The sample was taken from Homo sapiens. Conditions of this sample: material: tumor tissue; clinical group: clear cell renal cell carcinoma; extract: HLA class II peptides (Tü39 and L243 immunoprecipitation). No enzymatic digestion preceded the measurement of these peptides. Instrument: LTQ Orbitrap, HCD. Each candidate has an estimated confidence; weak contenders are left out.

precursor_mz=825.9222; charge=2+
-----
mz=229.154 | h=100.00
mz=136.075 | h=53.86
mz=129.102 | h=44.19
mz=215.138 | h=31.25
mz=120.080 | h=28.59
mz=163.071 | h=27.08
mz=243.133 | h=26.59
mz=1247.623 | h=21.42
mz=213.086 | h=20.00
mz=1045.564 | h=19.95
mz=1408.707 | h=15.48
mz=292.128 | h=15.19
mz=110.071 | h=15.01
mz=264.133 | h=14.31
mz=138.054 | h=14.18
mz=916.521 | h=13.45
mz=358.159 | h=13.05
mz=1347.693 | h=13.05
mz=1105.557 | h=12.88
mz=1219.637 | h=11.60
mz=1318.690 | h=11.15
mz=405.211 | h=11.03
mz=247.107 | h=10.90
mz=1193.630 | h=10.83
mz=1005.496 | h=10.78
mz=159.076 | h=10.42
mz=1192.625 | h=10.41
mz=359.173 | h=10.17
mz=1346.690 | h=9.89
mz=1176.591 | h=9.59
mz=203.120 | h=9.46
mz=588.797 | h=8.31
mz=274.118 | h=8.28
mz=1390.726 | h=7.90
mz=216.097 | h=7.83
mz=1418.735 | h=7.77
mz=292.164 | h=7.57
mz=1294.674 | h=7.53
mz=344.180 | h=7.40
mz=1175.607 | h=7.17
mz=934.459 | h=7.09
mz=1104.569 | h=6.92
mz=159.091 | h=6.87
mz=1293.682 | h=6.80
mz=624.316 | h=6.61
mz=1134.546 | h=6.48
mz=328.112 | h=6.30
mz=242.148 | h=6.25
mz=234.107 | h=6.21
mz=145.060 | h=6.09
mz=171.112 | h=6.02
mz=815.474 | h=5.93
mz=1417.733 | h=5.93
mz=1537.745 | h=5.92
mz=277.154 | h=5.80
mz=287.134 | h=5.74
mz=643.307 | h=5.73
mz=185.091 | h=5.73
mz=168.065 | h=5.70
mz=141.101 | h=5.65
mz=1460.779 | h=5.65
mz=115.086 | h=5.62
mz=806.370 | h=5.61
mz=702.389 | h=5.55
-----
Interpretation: IEDTFETLRAAVAASG
Match probability: 0.99
Modifications: none
Theoretical neutral mass: 1649.8261 Da
Order taken from the database: S15-G16
Fragment assignments:
-----
mz=229.154 | h=100.00 | annotation=?
mz=136.075 | h=53.86 | annotation=?
mz=129.102 | h=44.19 | annotation=?
mz=215.138 | h=31.25 | annotation=a2
mz=120.080 | h=28.59 | annotation=imm. F
mz=163.071 | h=27.08 | annotation=y2
mz=243.133 | h=26.59 | annotation=b2
mz=1247.623 | h=21.42 | annotation=b11
mz=213.086 | h=20.00 | annotation=?
mz=1045.564 | h=19.95 | annotation=y11
mz=1408.707 | h=15.48 | annotation=y14
mz=292.128 | h=15.19 | annotation=?
mz=110.071 | h=15.01 | annotation=?
mz=264.133 | h=14.31 | annotation=?
mz=138.054 | h=14.18 | annotation=?
mz=916.521 | h=13.45 | annotation=y10
mz=358.159 | h=13.05 | annotation=b3
mz=1347.693 | h=13.05 | annotation=b12 isotope
mz=1105.557 | h=12.88 | annotation=b9
mz=1219.637 | h=11.60 | annotation=a11
mz=1318.690 | h=11.15 | annotation=a12
mz=405.211 | h=11.03 | annotation=?
mz=247.107 | h=10.90 | annotation=?
mz=1193.630 | h=10.83 | annotation=y12 isotope
mz=1005.496 | h=10.78 | annotation=?
mz=159.076 | h=10.42 | annotation=?
mz=1192.625 | h=10.41 | annotation=y12
mz=359.173 | h=10.17 | annotation=?
mz=1346.690 | h=9.89 | annotation=b12
mz=1176.591 | h=9.59 | annotation=b10
mz=203.120 | h=9.46 | annotation=?
mz=588.797 | h=8.31 | annotation=b10(2+)
mz=274.118 | h=8.28 | annotation=?
mz=1390.726 | h=7.90 | annotation=?
mz=216.097 | h=7.83 | annotation=y3-H2O
mz=1418.735 | h=7.77 | annotation=b13 isotope
mz=292.164 | h=7.57 | annotation=?
mz=1294.674 | h=7.53 | annotation=y13 isotope
mz=344.180 | h=7.40 | annotation=int ETL
mz=1175.607 | h=7.17 | annotation=y12-NH3
mz=934.459 | h=7.09 | annotation=?
mz=1104.569 | h=6.92 | annotation=?
mz=159.091 | h=6.87 | annotation=?
mz=1293.682 | h=6.80 | annotation=y13
mz=624.316 | h=6.61 | annotation=b11(2+)
mz=1134.546 | h=6.48 | annotation=?
mz=328.112 | h=6.30 | annotation=?
mz=242.148 | h=6.25 | annotation=int AAV
mz=234.107 | h=6.21 | annotation=y3
mz=145.060 | h=6.09 | annotation=y2-H2O
mz=171.112 | h=6.02 | annotation=?
mz=815.474 | h=5.93 | annotation=y9
mz=1417.733 | h=5.93 | annotation=b13
mz=1537.745 | h=5.92 | annotation=y15
mz=277.154 | h=5.80 | annotation=?
mz=287.134 | h=5.74 | annotation=y4-H2O
mz=643.307 | h=5.73 | annotation=?
mz=185.091 | h=5.73 | annotation=?
mz=168.065 | h=5.70 | annotation=?
mz=141.101 | h=5.65 | annotation=?
mz=1460.779 | h=5.65 | annotation=?
mz=115.086 | h=5.62 | annotation=?
mz=806.370 | h=5.61 | annotation=?
mz=702.389 | h=5.55 | annotation=y8
-----